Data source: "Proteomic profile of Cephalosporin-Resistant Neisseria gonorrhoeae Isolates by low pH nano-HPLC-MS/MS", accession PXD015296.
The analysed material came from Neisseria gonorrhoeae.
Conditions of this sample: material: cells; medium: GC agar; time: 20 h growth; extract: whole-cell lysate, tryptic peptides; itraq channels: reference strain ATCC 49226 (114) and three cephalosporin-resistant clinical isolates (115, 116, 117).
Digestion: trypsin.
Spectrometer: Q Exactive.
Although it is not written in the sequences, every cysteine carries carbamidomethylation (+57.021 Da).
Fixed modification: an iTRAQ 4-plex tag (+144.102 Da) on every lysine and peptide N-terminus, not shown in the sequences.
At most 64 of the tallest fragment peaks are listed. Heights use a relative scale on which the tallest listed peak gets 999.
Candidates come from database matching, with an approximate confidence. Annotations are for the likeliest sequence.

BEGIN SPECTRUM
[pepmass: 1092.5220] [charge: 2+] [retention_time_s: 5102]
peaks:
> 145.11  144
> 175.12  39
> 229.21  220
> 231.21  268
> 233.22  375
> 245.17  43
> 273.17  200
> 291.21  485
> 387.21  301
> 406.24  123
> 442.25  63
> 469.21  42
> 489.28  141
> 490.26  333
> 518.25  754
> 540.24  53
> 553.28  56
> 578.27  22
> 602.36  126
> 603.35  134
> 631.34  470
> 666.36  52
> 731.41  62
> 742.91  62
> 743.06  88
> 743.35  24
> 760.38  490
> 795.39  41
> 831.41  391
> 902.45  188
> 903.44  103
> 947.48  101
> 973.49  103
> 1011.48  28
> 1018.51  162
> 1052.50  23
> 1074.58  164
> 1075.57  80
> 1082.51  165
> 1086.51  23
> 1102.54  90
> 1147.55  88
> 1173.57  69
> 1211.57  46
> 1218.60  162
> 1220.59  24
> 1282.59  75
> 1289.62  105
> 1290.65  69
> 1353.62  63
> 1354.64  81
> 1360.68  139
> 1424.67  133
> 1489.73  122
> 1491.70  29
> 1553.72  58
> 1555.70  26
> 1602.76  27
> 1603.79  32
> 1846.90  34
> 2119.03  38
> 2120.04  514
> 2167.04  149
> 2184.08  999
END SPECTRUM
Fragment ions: b3+ at 518.25; b5+ at 760.38; y1+ at 291.21; b4+ at 631.34; b6+ at 831.41; a3+ at 490.26; b2+ at 387.21; b1+ at 273.17; b7+ at 902.45; y8+ at 1082.51; y8-CH4SO+ at 1018.51; y10-CH4SO+ at 1218.60; cleaved tag at 145.11; y3-CH4SO+ at 489.28; y12-CH4SO+ at 1360.68; y12+ at 1424.67; y4-CH4SO+ at 602.36; y2+ at 406.24; b8+ at 973.49; y7-CH4SO+ at 947.48; b9+ at 1102.54; y9-CH4SO+ at 1147.55; y10+ at 1282.59; b10+ at 1173.57; y11+ at 1353.62; y5-CH4SO+ at 731.41; y13+ at 1553.72; y3+ at 553.28; y4+ at 666.36; y9+ at 1211.57; a1+ at 245.17; y7+ at 1011.48; b5-NH3+ at 743.35
Peptide call: QNMIEAAAEASEELM[+15.9949]DK
How sure: very high
Modified residues: oxidation on M15; Formula: C84[13C]6H150N22[15N]2O34S2; Calculated mass: 2183.0330 Da; Explained intensity: 59%; Bonds covered: 14 of 16; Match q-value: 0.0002; Order not fixed by the main ion series: S11-E13